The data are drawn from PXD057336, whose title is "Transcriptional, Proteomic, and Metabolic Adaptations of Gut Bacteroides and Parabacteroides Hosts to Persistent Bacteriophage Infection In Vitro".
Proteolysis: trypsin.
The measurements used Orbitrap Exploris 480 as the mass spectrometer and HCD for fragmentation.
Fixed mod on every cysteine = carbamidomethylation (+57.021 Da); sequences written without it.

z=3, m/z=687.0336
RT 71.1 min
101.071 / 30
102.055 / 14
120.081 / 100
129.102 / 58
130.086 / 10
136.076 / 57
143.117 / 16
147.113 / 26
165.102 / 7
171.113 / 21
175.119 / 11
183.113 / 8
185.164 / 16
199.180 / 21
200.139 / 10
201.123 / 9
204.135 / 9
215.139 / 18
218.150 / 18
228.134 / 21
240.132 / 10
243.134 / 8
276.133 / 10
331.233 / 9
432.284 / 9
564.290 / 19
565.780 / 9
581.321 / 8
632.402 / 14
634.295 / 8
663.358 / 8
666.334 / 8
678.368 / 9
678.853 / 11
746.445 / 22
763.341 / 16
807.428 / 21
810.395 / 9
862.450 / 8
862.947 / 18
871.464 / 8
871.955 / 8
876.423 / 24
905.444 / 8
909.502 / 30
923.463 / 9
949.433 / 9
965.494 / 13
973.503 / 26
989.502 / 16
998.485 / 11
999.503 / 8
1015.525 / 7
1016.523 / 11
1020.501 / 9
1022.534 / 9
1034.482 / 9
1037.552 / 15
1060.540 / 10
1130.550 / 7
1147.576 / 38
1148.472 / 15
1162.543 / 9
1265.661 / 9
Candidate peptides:
#1 LGFQGYKEVQYNSLTIAK | 99%
Elemental formula: C95H147N23O28
Calculated monoisotopic mass: 2058.0786 Da
Mass error: +0.2 ppm
Intensity explained: 60%
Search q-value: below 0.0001
Residues the ladder does not order: G5-Y6, S13-L14
Peak identities:
101.071 / 30 [imm Q]
102.055 / 14 [imm E]
120.081 / 100 [imm F]
129.102 / 58 [y1-H2O+]
130.086 / 10 [y1-NH3+]
136.076 / 57 [imm Y]
143.117 / 16 [a2+]
147.113 / 26 [y1+]
165.102 / 7 [none]
171.113 / 21 [b2+]
175.119 / 11 [none]
183.113 / 8 [none]
185.164 / 16 [none]
199.180 / 21 [none]
200.139 / 10 [y2-H2O+]
201.123 / 9 [y2-NH3+]
204.135 / 9 [none]
215.139 / 18 [LT internal]
218.150 / 18 [y2+]
228.134 / 21 [none]
240.132 / 10 [none]
243.134 / 8 [none]
276.133 / 10 [FQ internal]
331.233 / 9 [y3+]
432.284 / 9 [y4+]
564.290 / 19 [none]
565.780 / 9 [none]
581.321 / 8 [none]
632.402 / 14 [y6+]
634.295 / 8 [none]
663.358 / 8 [none]
666.334 / 8 [b6+]
678.368 / 9 [none]
678.853 / 11 [none]
746.445 / 22 [y7+]
763.341 / 16 [none]
807.428 / 21 [y14++]
810.395 / 9 [none]
862.450 / 8 [y15-H2O++]
862.947 / 18 [y15-NH3++]
871.464 / 8 [y15++]
871.955 / 8 [none]
876.423 / 24 [none]
905.444 / 8 [b8-H2O+]
909.502 / 30 [y8+]
923.463 / 9 [b8+]
949.433 / 9 [none]
965.494 / 13 [none]
973.503 / 26 [y17++]
989.502 / 16 [none]
998.485 / 11 [none]
999.503 / 8 [none]
1015.525 / 7 [none]
1016.523 / 11 [none]
1020.501 / 9 [none]
1022.534 / 9 [b9+]
1034.482 / 9 [none]
1037.552 / 15 [y9+]
1060.540 / 10 [none]
1130.550 / 7 [none]
1147.576 / 38 [none]
1148.472 / 15 [none]
1162.543 / 9 [none]
1265.661 / 9 [y11+]
Likely co-fragmented peptide: VQSALLEAMQER [z=2] - 175.12 [y1+], 228.13 [b2+], 634.30 [y5+], 763.34 [y6+], 876.42 [y7+], 989.50 [y8+], 1060.54 [y9+], 1147.58 [y10+]